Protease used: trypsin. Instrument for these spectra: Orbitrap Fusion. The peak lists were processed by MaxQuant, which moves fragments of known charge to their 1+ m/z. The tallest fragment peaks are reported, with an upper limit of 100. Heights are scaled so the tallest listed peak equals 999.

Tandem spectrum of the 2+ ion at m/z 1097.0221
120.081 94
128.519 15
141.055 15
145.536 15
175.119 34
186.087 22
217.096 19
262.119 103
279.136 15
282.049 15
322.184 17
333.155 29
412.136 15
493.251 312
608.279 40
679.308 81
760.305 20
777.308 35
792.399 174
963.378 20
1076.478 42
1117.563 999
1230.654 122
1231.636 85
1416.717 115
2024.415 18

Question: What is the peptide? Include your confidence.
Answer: FNADGSGQWLPLDIADGNFR
Conf.: 0.99

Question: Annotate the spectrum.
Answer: y10 = 1117.563; y4 = 493.251; y7 = 792.399; y11 = 1230.654; y12 = 1416.717; b2 = 262.119; immonium F = 120.081; y6 = 679.308; b10 = 1076.478; y5 = 608.279; b8 = 777.308; y1 = 175.119; b3 = 333.155; NA internal = 186.087; b9 = 963.378; y2 = 322.184

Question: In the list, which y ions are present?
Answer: y1, y2, y4, y5, y6, y7, y10, y11 and y12.

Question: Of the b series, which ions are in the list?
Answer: b2, b3, b8, b9 and b10.

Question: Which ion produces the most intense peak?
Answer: m/z 1117.563 is y10: the last 10 residues (PLDIADGNFR), charge 1+.